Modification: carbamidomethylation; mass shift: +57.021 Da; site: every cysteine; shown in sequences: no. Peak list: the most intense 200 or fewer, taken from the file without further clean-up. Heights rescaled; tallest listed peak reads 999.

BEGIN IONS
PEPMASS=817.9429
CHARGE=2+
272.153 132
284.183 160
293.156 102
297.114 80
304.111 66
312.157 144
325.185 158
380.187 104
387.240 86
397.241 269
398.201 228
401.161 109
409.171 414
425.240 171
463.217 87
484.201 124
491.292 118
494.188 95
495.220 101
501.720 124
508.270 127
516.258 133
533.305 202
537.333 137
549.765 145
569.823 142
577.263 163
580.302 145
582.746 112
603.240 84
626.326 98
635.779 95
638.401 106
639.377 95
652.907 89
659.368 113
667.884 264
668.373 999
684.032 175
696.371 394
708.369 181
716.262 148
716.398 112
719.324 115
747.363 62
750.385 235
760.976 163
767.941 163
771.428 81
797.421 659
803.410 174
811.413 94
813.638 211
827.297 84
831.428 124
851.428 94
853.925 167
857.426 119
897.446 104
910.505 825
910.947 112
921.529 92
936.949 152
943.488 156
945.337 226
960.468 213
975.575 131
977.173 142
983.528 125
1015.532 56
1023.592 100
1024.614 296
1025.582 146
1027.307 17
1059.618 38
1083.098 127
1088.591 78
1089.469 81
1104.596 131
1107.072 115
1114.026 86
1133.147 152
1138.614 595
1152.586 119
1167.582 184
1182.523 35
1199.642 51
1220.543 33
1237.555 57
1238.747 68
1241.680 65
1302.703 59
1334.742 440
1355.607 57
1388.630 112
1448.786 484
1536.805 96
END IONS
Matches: {"VSNPVDILTYVTWK": "firm, 99%"}
Error: -0.2 ppm
Explained intensity: 33%
Bond coverage: 10 of 13
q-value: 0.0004
Protein: L-lactate dehydrogenase B chain (Ldhb, P16125)
Protein positions: 137-150
Measured neutral mass: 1633.871 Da
Peptide ends: one end was not made by the enzyme
Order not fixed by the main ion series: V1-S2, V11-T12, W13-K14
Marked peaks: internal PVD at 312.157, b4-H2O at 380.187, b4 at 398.201, internal PVDI at 425.240, y4 at 533.305, y9 2+ at 569.823, internal PVDILT at 639.377, y11-NH3 2+ at 659.368, y11 2+ at 667.884, y5 at 696.371, b7-NH3 at 708.369, y6 at 797.421, y7 at 910.505, y8 at 1023.592, y9 at 1138.614, b12 at 1302.703, y11 at 1334.742, y12 at 1448.786

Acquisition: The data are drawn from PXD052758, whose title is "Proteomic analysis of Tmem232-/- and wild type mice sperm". The specimen is from Mus musculus. Sample details: material: sperm from caudal epididymis; time: 8 weeks old; multiplexed genotypes: Tmem232 knockout and wild type. The digesting enzyme was trypsin. Spectrometer: timsTOF Pro. The peak lists were processed by MaxQuant, which moves fragments of known charge to their 1+ m/z.